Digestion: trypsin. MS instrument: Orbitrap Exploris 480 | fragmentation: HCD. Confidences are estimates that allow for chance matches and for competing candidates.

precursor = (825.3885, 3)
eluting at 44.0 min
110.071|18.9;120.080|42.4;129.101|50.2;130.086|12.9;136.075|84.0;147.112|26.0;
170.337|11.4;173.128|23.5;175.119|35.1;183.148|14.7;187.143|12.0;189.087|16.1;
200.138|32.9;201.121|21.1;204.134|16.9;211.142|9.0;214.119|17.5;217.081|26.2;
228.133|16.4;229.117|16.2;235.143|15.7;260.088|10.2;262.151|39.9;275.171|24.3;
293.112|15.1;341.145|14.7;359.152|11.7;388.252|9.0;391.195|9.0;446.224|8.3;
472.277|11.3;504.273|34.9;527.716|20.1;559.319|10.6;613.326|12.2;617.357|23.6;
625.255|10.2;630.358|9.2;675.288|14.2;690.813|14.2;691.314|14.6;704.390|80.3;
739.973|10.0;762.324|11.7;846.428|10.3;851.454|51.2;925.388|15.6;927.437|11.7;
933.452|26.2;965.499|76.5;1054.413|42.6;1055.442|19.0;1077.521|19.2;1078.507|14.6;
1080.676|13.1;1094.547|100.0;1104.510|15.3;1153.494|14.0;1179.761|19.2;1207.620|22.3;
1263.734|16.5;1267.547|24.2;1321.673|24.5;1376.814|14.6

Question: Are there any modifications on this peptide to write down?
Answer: Negative.

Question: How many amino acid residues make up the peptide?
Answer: 21 residues long.

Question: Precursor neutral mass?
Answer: 2473.144 Da, the result of (m/z minus 1.00728) times 3.

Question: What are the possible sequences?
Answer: SEDKNTSYEVNIENFSILESR
ID confidence: secure, 99%

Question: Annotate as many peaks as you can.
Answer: y1 (175.119) | y2 (262.151) | y3 (391.195) | y4 (504.273) | y5 (617.357) | y6 (704.390) | y7 (851.454) | y8 (965.499) | y9 (1094.547) | y10 (1207.620) | y11 (1321.673) | b2 (217.081) | b6 (675.288) | b7 (762.324) | b8 (925.388) | b9 (1054.413) | b9 2+ (527.716) | b10 (1153.494) | b11 (1267.547) | b12 2+ (690.813) | y9-NH3 (1077.521) | b11-H2O 2+ (625.255) | a2 (189.087) | SI-CO internal (173.128) | NI-CO internal (200.138) | SI internal (201.121) | VN internal (214.119) | NI internal (228.133) | EV internal (229.117) | YE internal (293.112) | immonium F (120.080) | immonium Y (136.075) | b12 2+ 13C (691.314)

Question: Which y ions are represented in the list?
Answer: y1, y2, y3, y4, y5, y6, y7, y8, y9, y10 and y11.

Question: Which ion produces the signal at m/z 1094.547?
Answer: m/z 1094.547 corresponds to y9, i.e. the last 9 residues (ENFSILESR), charge 1+.